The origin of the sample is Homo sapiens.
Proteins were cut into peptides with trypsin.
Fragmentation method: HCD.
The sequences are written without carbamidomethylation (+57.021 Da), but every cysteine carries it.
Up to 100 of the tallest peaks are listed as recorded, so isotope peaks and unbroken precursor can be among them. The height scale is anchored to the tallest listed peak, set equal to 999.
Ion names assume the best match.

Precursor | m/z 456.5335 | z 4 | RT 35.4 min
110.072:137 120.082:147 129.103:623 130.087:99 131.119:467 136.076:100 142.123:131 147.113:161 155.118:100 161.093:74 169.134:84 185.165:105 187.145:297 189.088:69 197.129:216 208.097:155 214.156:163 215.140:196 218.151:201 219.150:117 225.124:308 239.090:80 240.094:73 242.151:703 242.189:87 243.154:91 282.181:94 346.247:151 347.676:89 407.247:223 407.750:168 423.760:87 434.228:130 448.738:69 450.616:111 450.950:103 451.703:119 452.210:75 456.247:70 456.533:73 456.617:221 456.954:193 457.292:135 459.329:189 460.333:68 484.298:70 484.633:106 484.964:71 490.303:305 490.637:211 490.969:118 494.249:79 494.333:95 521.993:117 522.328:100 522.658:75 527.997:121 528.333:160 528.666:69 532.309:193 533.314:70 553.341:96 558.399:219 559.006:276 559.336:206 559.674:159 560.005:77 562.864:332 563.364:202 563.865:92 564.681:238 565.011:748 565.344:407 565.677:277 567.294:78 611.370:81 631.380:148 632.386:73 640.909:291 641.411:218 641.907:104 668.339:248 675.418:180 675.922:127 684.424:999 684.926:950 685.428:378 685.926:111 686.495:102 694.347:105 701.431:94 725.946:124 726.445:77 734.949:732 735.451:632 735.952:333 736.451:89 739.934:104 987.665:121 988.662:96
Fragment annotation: [(147.11, "y1 +K"), (218.15, "y2 +A"), (346.25, "y3 +K"), (459.33, "y4 +I"), (558.40, "y5 +V"), (686.50, "y6 +K"), (987.67, "y9 +STI"), (494.33, "y9^2+"), (562.86, "y10^2+ +H"), (640.91, "y12^2+ +GV"), (684.42, "y13^2+ +S"), (734.95, "y14^2+ +T"), (490.30, "y14^3+"), (528.00, "y15^3+ +L"), (242.15, "b2 +LQ"), (129.10, "y1-18"), (130.09, "y1-17"), (675.42, "y13-18^2+"), (725.95, "y14-18^2+"), (225.12, "b2-17"), (214.16, "a2"), (456.53, "p^4+"), (161.09, "internal TS-28"), (187.15, "internal LT-28"), (189.09, "internal TS"), (197.13, "internal LT-18"), (215.14, "internal LT"), (242.19, "internal IK"), (110.07, "imm(H)"), (243.15, "b2 iso1"), (460.33, "y4 iso1"), (490.64, "y14^3+ iso1"), (490.97, "y14^3+ iso2"), (528.33, "y15^3+ iso1"), (528.67, "y15^3+ iso2"), (563.36, "y10^2+ iso1"), (563.87, "y10^2+ iso2"), (641.41, "y12^2+ iso1"), (641.91, "y12^2+ iso2"), (675.92, "y13-18^2+ iso1"), (684.93, "y13^2+ iso1"), (685.43, "y13^2+ iso2"), (685.93, "y13^2+ iso3"), (726.45, "y14-18^2+ iso1"), (735.45, "y14^2+ iso1"), (735.95, "y14^2+ iso2"), (736.45, "y14^2+ iso3"), (988.66, "y9 iso1")]
Match: LQLTSGVHSTIKVIKAK 99%
Molecular formula: C82H147N23O23
Theoretical neutral mass: 1822.1040 Da
Protein match: Interferon-inducible protein AIM2 (AIM2, O14862)
Organism: Homo sapiens
Stretches of unproven order: L1-Q2, G6-V7, S9-I11